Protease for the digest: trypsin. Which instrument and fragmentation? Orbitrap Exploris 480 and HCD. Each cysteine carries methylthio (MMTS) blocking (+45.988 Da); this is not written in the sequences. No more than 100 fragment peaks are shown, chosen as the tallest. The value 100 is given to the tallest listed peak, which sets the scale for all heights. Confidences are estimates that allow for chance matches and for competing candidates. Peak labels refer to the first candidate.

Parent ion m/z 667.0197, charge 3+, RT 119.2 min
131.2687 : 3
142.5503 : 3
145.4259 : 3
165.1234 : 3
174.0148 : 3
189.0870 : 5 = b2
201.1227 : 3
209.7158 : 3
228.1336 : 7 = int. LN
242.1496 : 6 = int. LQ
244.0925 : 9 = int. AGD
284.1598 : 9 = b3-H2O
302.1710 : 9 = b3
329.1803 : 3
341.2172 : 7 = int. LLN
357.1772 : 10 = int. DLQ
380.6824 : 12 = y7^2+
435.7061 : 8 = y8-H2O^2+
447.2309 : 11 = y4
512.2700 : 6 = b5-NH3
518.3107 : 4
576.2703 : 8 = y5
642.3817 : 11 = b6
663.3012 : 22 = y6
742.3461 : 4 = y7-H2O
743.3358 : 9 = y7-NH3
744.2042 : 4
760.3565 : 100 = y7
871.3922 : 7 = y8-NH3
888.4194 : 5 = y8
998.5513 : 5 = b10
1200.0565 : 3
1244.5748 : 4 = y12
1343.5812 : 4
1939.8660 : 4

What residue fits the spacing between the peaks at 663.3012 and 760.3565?
The difference is 97.0553, which corresponds to proline (P), residue mass 97.0528.

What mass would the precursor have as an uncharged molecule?
Mass (neutral) 1998.037 Da, computed as (m/z − 1.00728) × 3.

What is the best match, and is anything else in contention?
STLLNLLAGDLQPSEGQSR (confidence 99%)